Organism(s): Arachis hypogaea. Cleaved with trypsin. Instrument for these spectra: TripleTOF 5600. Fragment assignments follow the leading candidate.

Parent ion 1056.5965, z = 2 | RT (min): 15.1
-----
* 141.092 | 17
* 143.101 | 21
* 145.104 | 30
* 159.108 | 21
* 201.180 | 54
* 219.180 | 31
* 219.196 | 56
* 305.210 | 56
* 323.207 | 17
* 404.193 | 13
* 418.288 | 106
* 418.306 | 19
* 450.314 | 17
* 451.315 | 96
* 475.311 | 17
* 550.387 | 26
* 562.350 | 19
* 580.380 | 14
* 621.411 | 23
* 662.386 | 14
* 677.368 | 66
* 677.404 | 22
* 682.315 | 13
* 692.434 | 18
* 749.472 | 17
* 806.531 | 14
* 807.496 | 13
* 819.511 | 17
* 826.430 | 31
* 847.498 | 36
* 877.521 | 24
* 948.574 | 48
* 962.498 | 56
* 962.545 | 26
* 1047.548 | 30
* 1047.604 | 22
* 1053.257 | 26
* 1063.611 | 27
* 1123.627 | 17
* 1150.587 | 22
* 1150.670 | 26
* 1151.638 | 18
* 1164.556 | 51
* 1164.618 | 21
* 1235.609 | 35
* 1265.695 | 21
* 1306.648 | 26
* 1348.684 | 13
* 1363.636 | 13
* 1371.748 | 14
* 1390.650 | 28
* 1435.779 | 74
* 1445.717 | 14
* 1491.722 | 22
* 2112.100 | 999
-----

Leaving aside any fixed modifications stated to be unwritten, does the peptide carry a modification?
Yes, the peptide has an iTRAQ 8-plex tag on the N-terminus and an iTRAQ 8-plex tag on K17.

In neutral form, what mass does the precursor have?
Computed: 2111.178 Da. Method: (m/z − 1.00728) × 2.

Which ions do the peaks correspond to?
451.315 -> y1 +K[iTRAQ8plex] | 550.387 -> y2 +V | 749.472 -> y5 +GAA | 948.574 -> y8 +AAG | 1063.611 -> y9 +D | 1435.779 -> y13 | 475.311 -> b2 +[iTRAQ8plex]-LG | 562.350 -> b3 +S | 677.368 -> b4 +D | 847.498 -> b6 +GL | 962.498 -> b7 +D | 1164.556 -> b9 +SD | 1235.609 -> b10 +A | 1306.648 -> b11 +A | 1491.722 -> b14 +GGA | 1047.548 -> precursor-H2O^2 | 305.210 -> tag ion

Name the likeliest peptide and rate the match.
1) [iTRAQ8plex]-LGSDGLDSDAAGGAAVK[iTRAQ8plex] (confidence 99%)